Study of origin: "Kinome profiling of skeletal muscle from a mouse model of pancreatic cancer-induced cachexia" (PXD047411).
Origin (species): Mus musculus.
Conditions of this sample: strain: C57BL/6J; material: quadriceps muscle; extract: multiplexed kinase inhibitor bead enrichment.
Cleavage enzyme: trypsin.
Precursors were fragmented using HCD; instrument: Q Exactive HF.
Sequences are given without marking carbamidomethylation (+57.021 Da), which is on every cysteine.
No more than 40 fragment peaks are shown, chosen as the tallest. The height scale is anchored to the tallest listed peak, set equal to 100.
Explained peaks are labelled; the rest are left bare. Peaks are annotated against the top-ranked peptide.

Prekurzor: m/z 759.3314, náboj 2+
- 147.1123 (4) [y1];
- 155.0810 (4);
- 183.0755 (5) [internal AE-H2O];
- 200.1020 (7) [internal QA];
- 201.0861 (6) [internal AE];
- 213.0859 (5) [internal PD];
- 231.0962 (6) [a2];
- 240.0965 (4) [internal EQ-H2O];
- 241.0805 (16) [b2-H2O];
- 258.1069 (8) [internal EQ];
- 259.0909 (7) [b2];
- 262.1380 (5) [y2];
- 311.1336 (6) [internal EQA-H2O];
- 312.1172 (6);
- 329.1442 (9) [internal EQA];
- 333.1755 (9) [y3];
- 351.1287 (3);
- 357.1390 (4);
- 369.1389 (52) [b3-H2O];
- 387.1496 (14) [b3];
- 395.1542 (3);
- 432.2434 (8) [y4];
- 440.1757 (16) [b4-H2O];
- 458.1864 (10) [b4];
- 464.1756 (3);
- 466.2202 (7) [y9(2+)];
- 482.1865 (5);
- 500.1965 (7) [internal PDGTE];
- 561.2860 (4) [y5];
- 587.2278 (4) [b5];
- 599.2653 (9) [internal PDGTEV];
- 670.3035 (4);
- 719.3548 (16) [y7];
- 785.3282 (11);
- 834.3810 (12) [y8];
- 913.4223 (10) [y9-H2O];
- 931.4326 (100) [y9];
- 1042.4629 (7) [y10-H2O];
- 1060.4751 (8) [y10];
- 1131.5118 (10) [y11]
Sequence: EEQAEPDGTEVADK (very strong)
PTMs: none | Theoretical neutral mass: 1516.6529 Da | Precursor error: -3.1 ppm | Explained intensity: 90% | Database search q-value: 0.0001 | Observed mass: 1516.648 Da | Order not shown by the fragments: G8-T9